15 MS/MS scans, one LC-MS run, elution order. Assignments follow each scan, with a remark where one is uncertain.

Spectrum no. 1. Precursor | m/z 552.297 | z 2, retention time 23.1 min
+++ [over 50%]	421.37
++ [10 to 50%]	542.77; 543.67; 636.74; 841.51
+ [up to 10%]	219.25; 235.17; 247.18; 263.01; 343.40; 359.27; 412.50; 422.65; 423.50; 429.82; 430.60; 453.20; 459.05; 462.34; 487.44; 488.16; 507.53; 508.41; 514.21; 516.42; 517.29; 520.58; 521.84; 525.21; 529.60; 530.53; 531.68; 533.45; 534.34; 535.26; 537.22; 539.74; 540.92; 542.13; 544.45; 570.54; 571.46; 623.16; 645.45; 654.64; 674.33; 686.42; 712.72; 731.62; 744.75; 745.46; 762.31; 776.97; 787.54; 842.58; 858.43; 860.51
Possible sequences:
1. YVPVQSAPSR, 99%
Peak labels:
  235.17 a2
  263.01 b2
  359.27 y3
  421.37 y8 2+
  517.29 y5
  543.67 parent-H2O 2+
  645.45 y6
  745.46 b7
  841.51 y8

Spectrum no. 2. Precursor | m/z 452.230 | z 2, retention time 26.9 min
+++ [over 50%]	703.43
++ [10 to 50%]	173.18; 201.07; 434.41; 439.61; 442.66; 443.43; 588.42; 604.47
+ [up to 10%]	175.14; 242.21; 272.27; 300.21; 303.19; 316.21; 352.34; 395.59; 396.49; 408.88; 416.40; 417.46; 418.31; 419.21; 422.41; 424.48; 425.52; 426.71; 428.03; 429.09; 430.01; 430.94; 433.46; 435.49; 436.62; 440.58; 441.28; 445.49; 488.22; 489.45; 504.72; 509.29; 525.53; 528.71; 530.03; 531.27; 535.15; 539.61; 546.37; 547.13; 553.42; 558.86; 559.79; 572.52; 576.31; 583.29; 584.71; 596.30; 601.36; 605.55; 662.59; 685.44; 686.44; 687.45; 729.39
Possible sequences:
1. SLDGDLQR, 98%
Peak labels:
  173.18 a2
  175.14 y1
  201.07 b2
  303.19 y2
  316.21 b3
  416.40 y3
  417.46 y3 iso1
  443.43 parent-H2O 2+
  488.22 b5
  531.27 y4
  588.42 y5
  685.44 y6-H2O
  703.43 y6
  729.39 b7

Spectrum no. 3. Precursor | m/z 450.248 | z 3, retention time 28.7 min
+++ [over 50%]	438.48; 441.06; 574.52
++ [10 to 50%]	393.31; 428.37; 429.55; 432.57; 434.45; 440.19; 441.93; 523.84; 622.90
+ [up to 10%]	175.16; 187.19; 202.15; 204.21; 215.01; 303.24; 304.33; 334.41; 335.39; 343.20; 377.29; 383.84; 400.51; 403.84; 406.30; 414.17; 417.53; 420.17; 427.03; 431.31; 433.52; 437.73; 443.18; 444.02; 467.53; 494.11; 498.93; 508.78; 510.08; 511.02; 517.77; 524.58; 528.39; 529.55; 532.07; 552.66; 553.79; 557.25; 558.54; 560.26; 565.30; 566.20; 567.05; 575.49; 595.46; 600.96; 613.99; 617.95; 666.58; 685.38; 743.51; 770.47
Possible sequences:
1. NSTIKEELVSTK, 45%
Peak labels:
  202.15 b2
  303.24 b3
  434.45 y4
  523.84 y9 2+
  565.30 y10-H2O 2+
  574.52 y10 2+

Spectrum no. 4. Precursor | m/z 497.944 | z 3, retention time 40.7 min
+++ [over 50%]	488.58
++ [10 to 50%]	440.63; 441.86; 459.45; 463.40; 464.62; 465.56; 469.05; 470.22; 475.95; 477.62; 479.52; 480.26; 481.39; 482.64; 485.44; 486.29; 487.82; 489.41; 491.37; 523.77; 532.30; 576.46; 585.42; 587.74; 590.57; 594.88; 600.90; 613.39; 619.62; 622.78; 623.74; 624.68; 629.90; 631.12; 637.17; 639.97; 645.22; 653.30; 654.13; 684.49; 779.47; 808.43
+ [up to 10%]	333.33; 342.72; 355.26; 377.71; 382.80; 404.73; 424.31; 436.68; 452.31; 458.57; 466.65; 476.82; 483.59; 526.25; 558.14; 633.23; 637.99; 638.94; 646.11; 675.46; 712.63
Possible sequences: not identified

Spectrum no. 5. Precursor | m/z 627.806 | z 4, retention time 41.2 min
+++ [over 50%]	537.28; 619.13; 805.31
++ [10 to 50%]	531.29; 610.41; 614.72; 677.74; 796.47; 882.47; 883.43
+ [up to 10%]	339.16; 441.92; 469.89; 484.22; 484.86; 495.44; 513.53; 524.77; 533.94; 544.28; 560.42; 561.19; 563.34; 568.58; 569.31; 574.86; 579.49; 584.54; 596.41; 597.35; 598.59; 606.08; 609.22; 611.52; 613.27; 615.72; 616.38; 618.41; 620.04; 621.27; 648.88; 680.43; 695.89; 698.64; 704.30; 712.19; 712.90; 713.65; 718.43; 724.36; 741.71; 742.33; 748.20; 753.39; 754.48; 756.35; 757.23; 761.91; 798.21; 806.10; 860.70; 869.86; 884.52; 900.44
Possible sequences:
1. EGVAREEEPSAGTVEFPERGYAK, 99%
Peak labels:
  441.92 b8-H2O 2+
  537.28 y15 3+
  677.74 y12 2+
  712.90 y13 2+
  753.39 b7-H2O
  754.48 b7-H2O iso1
  805.31 y15 2+
  882.47 b8-H2O
  883.43 b8-H2O iso1
  900.44 b8

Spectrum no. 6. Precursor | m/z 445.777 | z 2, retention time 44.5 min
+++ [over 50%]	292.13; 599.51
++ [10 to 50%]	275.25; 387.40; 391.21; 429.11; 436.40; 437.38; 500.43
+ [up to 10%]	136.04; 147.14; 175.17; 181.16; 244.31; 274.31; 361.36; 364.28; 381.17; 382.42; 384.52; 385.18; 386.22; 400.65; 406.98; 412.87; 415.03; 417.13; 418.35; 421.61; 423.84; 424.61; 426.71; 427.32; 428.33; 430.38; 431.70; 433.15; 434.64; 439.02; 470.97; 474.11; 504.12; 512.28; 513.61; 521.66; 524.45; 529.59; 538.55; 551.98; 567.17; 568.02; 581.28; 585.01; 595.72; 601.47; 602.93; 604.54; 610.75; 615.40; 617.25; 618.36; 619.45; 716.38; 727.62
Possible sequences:
1. YQVLLVR, 99%
Peak labels:
  175.17 y1
  275.25 b2-NH3
  292.13 b2
  387.40 y3
  391.21 b3
  436.40 parent-H2O 2+
  500.43 y4
  599.51 y5

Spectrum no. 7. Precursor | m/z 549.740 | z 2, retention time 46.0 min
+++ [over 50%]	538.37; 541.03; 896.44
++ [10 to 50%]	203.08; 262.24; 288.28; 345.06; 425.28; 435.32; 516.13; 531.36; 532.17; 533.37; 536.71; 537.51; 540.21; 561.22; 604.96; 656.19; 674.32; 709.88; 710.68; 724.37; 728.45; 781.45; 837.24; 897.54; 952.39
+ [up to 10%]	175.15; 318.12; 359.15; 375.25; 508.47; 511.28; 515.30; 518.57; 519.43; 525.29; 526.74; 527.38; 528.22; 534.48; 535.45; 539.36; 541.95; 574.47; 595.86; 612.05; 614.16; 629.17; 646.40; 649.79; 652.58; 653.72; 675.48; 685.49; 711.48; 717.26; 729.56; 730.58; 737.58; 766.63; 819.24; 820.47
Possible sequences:
1. SDDGWIYDK, 99%
Peak labels:
  175.15 a2
  203.08 b2
  262.24 y2
  318.12 b3
  375.25 b4
  425.28 y3
  538.37 y4
  539.36 y4 iso1
  541.03 parent-H2O 2+
  561.22 b5
  646.40 a6
  674.32 b6
  675.48 b6 iso1
  724.37 y5
  781.45 y6
  837.24 b7
  896.44 y7
  897.54 y7 iso1
  952.39 b8

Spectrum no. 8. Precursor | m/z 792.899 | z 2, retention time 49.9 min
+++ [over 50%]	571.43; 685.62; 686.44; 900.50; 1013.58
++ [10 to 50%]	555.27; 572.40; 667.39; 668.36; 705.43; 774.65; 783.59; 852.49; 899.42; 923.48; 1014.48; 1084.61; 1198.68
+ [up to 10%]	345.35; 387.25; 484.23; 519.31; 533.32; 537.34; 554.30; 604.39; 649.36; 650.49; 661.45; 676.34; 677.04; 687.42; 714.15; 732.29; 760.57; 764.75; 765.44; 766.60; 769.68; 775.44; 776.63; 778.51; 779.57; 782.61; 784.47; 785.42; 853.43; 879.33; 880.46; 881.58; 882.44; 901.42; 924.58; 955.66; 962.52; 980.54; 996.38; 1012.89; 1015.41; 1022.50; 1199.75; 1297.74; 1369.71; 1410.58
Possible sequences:
1. TGEVNALDVDPEAVR, 99%
Peak labels:
  345.35 y3
  387.25 b4
  484.23 b5-NH3
  555.27 b6-NH3
  571.43 y5
  649.36 y12 2+
  667.39 b7-H2O
  668.36 b7-NH3 or y6-H2O
  686.44 y6
  687.42 y6 iso1
  785.42 y7
  881.58 b9-H2O
  899.42 b9
  900.50 y8
  901.42 y8 iso1
  1013.58 y9
  1084.61 y10
  1198.68 y11
  1199.75 y11 iso1
  1297.74 y12
  1410.58 b14

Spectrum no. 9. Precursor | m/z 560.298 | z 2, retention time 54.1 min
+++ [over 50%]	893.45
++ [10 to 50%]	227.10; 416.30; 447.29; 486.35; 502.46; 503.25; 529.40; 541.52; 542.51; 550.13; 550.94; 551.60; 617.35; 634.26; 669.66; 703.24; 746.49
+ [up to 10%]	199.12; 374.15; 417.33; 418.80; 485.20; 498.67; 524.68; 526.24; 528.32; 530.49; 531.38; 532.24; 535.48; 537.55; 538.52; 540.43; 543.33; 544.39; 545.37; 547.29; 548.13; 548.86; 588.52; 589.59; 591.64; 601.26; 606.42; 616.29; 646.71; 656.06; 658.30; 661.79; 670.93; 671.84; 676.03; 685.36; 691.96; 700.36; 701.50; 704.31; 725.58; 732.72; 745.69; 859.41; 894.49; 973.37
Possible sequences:
1. LIFEMPQNK, 99%
Peak labels:
  199.12 a2
  227.10 b2
  447.29 y7 2+
  486.35 y4
  503.25 b4
  551.60 parent-H2O 2+
  616.29 b5-H2O
  617.35 y5
  634.26 b5
  746.49 y6
  859.41 b7
  893.45 y7
  894.49 y7 iso1
  973.37 b8

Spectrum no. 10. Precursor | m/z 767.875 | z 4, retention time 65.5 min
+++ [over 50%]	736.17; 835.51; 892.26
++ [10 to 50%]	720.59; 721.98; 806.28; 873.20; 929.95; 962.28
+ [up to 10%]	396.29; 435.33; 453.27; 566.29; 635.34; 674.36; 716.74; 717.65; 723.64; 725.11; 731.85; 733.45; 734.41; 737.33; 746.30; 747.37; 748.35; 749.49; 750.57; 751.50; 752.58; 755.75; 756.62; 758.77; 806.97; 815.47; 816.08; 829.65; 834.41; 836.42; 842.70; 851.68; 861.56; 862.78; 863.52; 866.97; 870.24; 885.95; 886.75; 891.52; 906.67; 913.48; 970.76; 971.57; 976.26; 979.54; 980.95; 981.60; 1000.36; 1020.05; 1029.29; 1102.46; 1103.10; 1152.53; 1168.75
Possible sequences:
1. AGGPLGLSIVGGSDHSSHPFGM[Oxidation]EEPGVFVSK, 99%
Peak labels:
  396.29 b5
  453.27 b6
  566.29 b7
  635.34 b8-H2O
  720.59 y13 2+
  733.45 y7
  734.41 y7 iso1
  806.28 y23 3+ or b18-H2O 2+
  815.47 b18 2+
  835.51 y24 3+
  873.20 y25 3+
  892.26 y26 3+
  929.95 y27 3+
  962.28 y28 3+
  979.54 b12
  1168.75 b24 2+

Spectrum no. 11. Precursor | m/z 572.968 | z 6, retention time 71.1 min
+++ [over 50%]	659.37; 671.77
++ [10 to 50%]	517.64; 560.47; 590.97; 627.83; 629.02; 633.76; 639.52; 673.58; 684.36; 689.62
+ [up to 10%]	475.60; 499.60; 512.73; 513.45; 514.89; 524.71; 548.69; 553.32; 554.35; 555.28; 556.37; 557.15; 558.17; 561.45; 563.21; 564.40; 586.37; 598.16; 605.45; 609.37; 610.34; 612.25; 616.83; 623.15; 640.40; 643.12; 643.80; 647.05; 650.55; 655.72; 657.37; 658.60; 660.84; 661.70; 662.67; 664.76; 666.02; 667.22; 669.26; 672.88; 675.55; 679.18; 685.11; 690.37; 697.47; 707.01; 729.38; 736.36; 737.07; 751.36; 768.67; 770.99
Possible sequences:
1. AAVIHGSDLRDMTPAQIDEVLKNHSEIVFAR, 90%
Peak labels:
  590.97 y15 3+
  633.76 b12 2+ or y16 3+
  684.36 b13 2+
  689.62 y18 3+
  751.36 b8

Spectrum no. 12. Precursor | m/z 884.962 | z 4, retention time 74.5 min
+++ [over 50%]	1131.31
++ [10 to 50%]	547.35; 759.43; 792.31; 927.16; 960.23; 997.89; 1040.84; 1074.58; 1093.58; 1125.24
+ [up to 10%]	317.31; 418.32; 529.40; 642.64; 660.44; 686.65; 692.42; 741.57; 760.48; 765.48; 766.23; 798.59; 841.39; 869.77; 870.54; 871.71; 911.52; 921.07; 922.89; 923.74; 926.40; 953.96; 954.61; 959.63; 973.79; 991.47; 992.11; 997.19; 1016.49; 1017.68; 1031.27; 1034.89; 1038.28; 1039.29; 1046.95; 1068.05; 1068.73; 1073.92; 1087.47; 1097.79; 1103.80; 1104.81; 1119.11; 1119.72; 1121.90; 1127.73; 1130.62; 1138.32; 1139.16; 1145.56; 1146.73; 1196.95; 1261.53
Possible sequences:
1. GPVKTDTVLPIHAEAPAFTEMSVEQEVLETGIK, 99%
Peak labels:
  317.31 y3
  418.32 y4
  529.40 y5-H2O
  547.35 y5
  660.44 y6
  741.57 y7-H2O
  759.43 y7
  760.48 y7 iso1
  841.39 b24 3+
  911.52 b9
  927.16 b26 3+
  960.23 b27 3+
  997.89 b28 3+
  1034.89 b29-H2O 3+ or b29-NH3 3+
  1038.28 b20 2+
  1040.84 b29 3+
  1074.58 b30 3+
  1093.58 b31 3+
  1125.24 b32-H2O 3+ or b32-NH3 3+
  1131.31 b32 3+ or y21-H2O 2+
  1145.56 y10
  1146.73 y10 iso1

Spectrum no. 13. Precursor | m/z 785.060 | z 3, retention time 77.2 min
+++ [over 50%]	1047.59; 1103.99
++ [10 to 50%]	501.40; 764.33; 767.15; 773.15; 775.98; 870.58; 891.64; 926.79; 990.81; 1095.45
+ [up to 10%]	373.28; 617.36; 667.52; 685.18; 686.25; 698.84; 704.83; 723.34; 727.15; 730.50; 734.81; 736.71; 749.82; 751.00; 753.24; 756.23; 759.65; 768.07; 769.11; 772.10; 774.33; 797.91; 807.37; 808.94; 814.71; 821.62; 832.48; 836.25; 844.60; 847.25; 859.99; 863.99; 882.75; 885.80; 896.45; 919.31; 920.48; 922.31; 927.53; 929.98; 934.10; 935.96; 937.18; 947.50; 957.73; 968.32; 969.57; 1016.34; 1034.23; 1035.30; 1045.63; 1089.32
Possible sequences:
1. TSATDVQEAMAEVENYLQILK, 90%
Peak labels:
  373.28 y3
  501.40 y4
  832.48 b8
  870.58 b16 2+
  891.64 y7
  926.79 b17 2+
  990.81 b18 2+
  1047.59 y18 2+ or b19 2+
  1103.99 b20 2+

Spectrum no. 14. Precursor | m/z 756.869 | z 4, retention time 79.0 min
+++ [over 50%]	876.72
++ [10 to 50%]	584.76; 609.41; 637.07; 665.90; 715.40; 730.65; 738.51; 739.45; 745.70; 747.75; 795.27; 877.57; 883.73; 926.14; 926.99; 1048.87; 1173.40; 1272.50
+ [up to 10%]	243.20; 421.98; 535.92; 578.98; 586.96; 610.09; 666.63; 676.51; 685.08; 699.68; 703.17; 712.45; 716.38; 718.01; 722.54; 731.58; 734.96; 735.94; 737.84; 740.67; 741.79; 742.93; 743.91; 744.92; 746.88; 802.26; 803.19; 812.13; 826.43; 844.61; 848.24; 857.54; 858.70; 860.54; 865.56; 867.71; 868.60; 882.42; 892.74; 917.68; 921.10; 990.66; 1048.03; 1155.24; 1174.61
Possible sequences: unassigned

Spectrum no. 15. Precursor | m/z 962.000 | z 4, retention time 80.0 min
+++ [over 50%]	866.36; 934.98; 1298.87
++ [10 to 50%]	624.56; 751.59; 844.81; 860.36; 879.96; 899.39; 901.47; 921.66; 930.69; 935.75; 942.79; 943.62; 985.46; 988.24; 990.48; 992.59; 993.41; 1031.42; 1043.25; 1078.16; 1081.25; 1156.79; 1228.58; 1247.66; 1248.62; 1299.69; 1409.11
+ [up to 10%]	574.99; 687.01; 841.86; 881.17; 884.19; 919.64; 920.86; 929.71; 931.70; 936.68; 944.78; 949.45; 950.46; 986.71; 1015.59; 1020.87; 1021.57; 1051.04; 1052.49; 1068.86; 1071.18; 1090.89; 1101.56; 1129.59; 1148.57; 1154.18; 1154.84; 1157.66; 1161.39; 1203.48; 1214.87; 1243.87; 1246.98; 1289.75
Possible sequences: no reliable match

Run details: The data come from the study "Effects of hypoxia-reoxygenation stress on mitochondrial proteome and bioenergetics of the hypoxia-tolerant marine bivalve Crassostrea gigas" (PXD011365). The sample under study is from Magallana gigas. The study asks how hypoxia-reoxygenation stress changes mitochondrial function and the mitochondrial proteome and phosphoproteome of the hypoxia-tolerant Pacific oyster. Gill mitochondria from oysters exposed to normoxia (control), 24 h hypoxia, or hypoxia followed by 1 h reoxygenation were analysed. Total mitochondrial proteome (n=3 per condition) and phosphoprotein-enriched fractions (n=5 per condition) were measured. Sample conditions: material: gill mitochondria. Protein digestion was performed with trypsin. Note that fragmentation was by CID. Fragments were measured at unit resolution, so match them within 0.5 m/z.